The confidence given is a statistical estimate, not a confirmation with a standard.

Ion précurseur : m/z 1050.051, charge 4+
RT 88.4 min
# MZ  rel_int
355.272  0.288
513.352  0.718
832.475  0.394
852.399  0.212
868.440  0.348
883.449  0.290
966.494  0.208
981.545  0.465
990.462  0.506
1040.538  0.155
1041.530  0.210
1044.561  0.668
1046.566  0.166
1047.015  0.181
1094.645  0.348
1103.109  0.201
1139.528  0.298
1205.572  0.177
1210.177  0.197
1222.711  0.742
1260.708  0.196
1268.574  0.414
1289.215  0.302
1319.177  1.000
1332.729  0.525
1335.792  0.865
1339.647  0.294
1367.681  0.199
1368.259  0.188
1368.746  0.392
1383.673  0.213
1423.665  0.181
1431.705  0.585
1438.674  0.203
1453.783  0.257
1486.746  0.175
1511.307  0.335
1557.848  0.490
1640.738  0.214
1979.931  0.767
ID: KIIPTLEEGLQLPSPTATSQLPLESDAVEC(pam)LNYQHYK
Estimated probability: 40%
Other contenders: n/a
Observed mass: 4196.175 Da
Fragment matches:
  1335.792 b12
  1979.931 y16
  1222.711 b11
  1044.561 b20-NH3++
  1431.705 y25++
  990.462 y16++
  1268.574 y9
  1094.645 b10
  1139.528 y8
  1339.647 y23++
  355.272 b3
  1640.738 y13
  852.399 y6
  1438.674 y11
  1047.015 y17++

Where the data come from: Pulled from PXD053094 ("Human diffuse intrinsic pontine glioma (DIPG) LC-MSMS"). The sample derives from Homo sapiens. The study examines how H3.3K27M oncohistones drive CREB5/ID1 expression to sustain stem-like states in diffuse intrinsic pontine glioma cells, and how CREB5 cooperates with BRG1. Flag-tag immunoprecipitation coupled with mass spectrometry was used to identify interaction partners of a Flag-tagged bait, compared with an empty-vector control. Experimental condition: material: anti-Flag immunoprecipitate from whole-cell lysate; extract: Flag affinity pull-down, SDS-PAGE gel bands. Digestion protease: trypsin. Mass spectrometer Q Exactive HF, fragmentation HCD.